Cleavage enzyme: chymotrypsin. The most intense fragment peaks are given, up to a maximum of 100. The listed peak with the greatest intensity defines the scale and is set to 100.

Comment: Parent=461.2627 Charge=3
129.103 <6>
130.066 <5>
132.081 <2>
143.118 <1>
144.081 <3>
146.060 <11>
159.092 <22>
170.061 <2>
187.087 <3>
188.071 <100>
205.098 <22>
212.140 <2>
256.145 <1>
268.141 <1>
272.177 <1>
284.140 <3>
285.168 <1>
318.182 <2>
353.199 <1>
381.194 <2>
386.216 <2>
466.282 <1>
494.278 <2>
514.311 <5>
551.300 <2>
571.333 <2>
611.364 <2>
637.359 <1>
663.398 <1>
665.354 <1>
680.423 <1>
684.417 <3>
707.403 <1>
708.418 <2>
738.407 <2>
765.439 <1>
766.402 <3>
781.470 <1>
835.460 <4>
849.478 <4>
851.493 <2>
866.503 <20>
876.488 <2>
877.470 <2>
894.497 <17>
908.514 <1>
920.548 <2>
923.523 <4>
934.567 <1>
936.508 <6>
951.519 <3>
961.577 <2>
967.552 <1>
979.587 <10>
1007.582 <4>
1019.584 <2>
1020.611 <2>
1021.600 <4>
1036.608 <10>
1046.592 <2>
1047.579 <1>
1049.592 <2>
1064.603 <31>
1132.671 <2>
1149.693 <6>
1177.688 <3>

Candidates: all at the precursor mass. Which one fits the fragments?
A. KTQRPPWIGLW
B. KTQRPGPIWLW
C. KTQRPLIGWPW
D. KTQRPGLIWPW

A
b and y ions matched in the spectrum: 9 for A, 7 for B, 4 for C and 5 for D.

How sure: 0.99
Fragment annotation: Imm-W = 159.092, y1-H2O = 187.087, y1 = 205.098, b2-H2O = 212.140, y2 = 318.182, int PPW = 381.194, int TQR = 386.216, int PPWI = 494.278, b4 = 514.311, int PPWIG = 551.300, b5 = 611.364, a6 = 680.423, b6 = 708.418, a7 = 866.503, b7-H2O = 876.488, b7-NH3 = 877.470, b7 = 894.497, a8 = 979.587, b8 = 1007.582, a9 = 1036.608, b9-H2O = 1046.592, b9-NH3 = 1047.579, b9 = 1064.603, a10 = 1149.693, b10 = 1177.688